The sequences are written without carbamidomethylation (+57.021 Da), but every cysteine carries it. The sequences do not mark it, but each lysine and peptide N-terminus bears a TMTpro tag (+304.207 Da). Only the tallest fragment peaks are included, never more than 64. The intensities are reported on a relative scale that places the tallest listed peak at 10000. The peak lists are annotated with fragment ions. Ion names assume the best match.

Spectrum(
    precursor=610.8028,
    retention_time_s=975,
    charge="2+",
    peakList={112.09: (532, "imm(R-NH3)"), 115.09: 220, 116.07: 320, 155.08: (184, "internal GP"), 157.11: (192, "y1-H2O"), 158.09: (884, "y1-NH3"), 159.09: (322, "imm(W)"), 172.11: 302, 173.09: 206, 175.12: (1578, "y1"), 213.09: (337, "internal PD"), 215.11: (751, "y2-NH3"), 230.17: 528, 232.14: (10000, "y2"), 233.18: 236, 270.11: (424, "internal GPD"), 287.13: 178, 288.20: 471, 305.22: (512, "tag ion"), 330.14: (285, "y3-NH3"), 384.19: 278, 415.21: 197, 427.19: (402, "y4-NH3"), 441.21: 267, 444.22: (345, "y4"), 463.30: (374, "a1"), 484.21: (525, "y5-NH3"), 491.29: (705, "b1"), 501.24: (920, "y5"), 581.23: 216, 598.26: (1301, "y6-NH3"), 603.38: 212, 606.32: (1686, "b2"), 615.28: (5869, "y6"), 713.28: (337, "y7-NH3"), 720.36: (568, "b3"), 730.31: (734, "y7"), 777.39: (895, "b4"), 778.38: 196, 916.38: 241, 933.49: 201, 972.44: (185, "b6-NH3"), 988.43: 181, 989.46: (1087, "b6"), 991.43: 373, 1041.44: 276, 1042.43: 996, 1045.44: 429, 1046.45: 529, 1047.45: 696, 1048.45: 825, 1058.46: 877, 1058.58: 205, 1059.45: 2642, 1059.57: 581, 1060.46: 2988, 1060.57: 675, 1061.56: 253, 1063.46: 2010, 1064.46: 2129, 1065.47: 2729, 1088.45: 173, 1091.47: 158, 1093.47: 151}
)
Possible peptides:
1. WDNGPDGR (99%)
Modified residues: only the fixed ones
Molecular formula: C46[13C]7H78N14[15N]2O17
Explained intensity: 57%
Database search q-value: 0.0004
Observed mass: 1219.591 Da

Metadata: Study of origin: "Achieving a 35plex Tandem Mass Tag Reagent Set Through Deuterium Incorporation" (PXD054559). Material from Homo sapiens was analysed. Cell lysis in 8 M urea/EPPS, reduction (TCEP), alkylation (iodoacetamide), chloroform-methanol precipitation, Lys-C/trypsin digestion, TMTpro/TMTproD labelling with bridge channel, pooling, Sep-Pak desalting; Orbitrap Exploris 480 / Eclipse LC-MS/MS. Conditions of this sample: material: cells. Protease: trypsin. For these spectra the fragmentation method was HCD.